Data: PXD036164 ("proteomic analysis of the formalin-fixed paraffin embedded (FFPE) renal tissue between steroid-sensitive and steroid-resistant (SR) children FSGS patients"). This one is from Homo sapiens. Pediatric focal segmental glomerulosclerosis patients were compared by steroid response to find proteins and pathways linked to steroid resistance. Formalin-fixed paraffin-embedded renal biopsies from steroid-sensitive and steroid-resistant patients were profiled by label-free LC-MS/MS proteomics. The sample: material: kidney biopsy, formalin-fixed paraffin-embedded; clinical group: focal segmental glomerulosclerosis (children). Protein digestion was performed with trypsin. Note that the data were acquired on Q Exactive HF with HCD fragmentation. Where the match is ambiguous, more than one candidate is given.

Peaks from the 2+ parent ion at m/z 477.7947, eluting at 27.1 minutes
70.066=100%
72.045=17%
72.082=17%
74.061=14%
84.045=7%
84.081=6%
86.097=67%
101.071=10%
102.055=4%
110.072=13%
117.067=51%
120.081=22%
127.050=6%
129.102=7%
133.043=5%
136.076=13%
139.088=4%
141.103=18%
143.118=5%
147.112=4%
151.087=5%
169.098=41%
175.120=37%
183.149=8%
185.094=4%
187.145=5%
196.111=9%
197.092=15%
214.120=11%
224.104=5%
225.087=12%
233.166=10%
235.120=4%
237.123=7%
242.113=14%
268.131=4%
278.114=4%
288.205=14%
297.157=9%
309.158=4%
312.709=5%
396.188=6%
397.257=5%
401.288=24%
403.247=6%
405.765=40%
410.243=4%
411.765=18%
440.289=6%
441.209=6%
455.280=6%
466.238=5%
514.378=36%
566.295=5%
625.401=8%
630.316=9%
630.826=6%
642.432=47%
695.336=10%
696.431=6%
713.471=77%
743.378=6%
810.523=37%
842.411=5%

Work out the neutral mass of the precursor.
That works out to 953.575 Da: (m/z − 1.00728) × 2.

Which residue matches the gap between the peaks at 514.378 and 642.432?
The distance between the peaks is 128.054, which fits the residue mass of glutamine (Q), 128.059.

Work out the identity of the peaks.
70.066 [Imm-P] | 84.045 [Imm-Q-17] | 86.097 [Imm-L/I] | 101.071 [Imm-Q] | 117.067 [a1] | 141.103 [int. PA-28] | 169.098 [int. PA] | 175.120 [y1] | 214.120 [a2] | 224.104 [b2-18] | 242.113 [b2] | 288.205 [y2] | 297.157 [int. PAQ] | 401.288 [y3] | 405.765 [y7^2] | 410.243 [int. PAQI] | 441.209 [b4] | 514.378 [y4] | 625.401 [y5-17] | 642.432 [y5] | 713.471 [y6] | 810.523 [y7]

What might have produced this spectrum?
[Carbamidomethyl]-SPAQILLR
How sure: probable, 85%

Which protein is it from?
Aldo-keto reductase family 1 member A1 (AKR1A1, P14550), residues 244 to 251; it is shared, with other genes numbering 1.

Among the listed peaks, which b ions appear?
b2 and b4.

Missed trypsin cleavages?
It has none.

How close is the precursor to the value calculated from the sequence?
The theoretical value, m/z 477.7902, yields a relative error of +9.5 ppm.